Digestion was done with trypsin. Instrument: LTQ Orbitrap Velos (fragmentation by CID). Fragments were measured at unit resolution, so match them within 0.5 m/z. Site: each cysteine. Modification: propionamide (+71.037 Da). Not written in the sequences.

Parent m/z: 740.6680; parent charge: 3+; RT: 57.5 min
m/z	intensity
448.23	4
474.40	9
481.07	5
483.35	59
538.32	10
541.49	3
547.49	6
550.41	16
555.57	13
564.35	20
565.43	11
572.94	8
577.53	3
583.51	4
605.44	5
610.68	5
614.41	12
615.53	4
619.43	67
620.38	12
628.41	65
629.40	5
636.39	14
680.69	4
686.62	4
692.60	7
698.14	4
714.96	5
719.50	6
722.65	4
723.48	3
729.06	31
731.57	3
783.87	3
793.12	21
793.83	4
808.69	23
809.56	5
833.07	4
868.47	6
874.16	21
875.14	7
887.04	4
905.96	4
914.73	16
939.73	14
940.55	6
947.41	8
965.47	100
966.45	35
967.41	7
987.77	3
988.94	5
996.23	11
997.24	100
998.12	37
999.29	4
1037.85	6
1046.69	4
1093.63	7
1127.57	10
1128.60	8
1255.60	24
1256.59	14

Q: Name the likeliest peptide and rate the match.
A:
1) GATYYTHWFQPMTGMTAEK - 0.99

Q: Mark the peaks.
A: 448.23 (y4+) | 474.40 (y9-H2O++) | 483.35 (y9++) | 538.32 (b5-H2O+ or y10-H2O++) | 547.49 (y10++) | 555.57 (b9-H2O++ or y14+++) | 564.35 (b9++) | 628.41 (b10++) | 636.39 (y6+) | 793.12 (b13++) | 833.07 (y14++) | 868.47 (y8+) | 887.04 (b15++) | 914.73 (y15++) | 965.47 (y9+) | 966.45 (y9+ M+1) | 996.23 (y16++) | 1046.69 (y17++) | 1093.63 (y10+) | 1127.57 (b9+) | 1128.60 (b9+ M+1) | 1255.60 (b10+) | 1256.59 (b10+ M+1)

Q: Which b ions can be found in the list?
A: b9, b10, b13 and b15.

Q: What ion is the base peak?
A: The identity of the m/z 965.47 peak is y9+: the last 9 residues (PMTGMTAEK), charge 1+.

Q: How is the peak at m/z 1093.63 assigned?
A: The peak at m/z 1093.63 comes from y10+, that is, the last 10 residues (QPMTGMTAEK), charge 1+.

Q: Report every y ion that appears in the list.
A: y4, y6, y8, y9, y10, y14, y15, y16 and y17.